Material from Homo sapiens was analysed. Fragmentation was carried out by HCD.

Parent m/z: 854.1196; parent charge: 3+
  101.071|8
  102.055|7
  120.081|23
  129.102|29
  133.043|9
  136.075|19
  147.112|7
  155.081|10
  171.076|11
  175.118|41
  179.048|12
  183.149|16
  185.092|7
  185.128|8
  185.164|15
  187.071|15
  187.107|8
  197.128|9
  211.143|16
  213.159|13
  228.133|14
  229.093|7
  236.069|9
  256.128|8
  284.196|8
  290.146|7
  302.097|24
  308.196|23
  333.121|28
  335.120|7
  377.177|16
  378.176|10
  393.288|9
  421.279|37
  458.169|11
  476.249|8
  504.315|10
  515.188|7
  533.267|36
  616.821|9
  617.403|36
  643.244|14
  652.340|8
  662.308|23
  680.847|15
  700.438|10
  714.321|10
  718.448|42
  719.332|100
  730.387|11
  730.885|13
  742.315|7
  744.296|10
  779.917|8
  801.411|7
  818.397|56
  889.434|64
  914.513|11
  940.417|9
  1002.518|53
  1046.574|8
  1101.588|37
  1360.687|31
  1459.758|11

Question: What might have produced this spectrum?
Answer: [+43.0058]-LPPLPVTPGMEGAGVVIAVGEGVSDR, probability 99%

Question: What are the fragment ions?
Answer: 175.118 [y1 +R]; 290.146 [y2 +D]; 377.177 [y3 +S]; 476.249 [y4 +V]; 533.267 [y5 +G]; 662.308 [y6 +E]; 719.332 [y7 +G]; 818.397 [y8 +V]; 889.434 [y9 +A]; 1002.518 [y10 +I]; 1101.588 [y11 +V]; 1046.574 [b10]; 1360.687 [b14]; 1459.758 [b15 +V]; 129.102 [a1]; 155.081 [PG internal]; 183.149 [PL-CO internal]; 185.128 [IA internal]; 185.164 [VI-CO internal]; 187.071 [EG internal]; 187.107 [VS internal]; 197.128 [PV internal]; 211.143 [PL internal]; 213.159 [VI internal]; 228.133 [AGV internal]; 256.128 [TPG internal]; 284.196 [VIA internal]; 308.196 [PPL internal]; 504.315 [PPLPV internal]; 102.055 [immonium E]

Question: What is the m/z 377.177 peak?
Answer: m/z 377.177 is identified as y3, representing the last 3 residues (SDR), charge 1+.

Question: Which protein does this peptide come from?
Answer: Synaptic vesicle membrane protein VAT-1 homolog (VAT1, Q99536), residues 103 to 128.